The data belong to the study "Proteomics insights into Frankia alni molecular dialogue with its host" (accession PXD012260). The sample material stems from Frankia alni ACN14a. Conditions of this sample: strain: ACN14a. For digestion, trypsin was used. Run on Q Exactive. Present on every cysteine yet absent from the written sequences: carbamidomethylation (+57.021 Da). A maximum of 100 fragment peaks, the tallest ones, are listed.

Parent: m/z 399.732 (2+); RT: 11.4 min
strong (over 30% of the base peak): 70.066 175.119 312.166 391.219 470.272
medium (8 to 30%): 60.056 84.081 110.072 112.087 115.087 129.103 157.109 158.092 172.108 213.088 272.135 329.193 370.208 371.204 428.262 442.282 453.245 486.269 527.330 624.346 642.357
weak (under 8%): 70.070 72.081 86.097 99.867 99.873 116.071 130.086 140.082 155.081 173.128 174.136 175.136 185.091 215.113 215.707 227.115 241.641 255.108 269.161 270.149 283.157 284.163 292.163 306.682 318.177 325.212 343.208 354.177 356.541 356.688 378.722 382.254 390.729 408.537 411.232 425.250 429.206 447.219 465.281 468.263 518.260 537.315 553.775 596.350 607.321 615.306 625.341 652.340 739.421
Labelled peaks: 70.066 is immonium P; 72.081 is immonium V; 112.087 is immonium R-17; 155.081 is int(PG); 157.109 is y1-18; 158.092 is y1-17; 175.119 is y1; 215.113 is y2-17; 255.108 is b2-17; 272.135 is b2; 284.163 is b5(2+); 312.166 is y3-17; 329.193 is y3; 343.208 is a3; 354.177 is b3-17; 371.204 is b3; 390.729 is precursor-18(2+); 391.219 is precursor-17(2+); 411.232 is y4-17; 428.262 is y4; 453.245 is b4-17; 470.272 is b4; 527.330 is y5; 596.350 is a6; 607.321 is b6-17; 624.346 is b6; 642.357 is y6
Possible sequences:
1) RDVVPGR: 0.99
Modified residues: none
Monoisotopic mass: 797.4508 Da
Matched intensity: 70%
Bonds covered: 6 of 6
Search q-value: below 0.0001
Organism: Frankia alni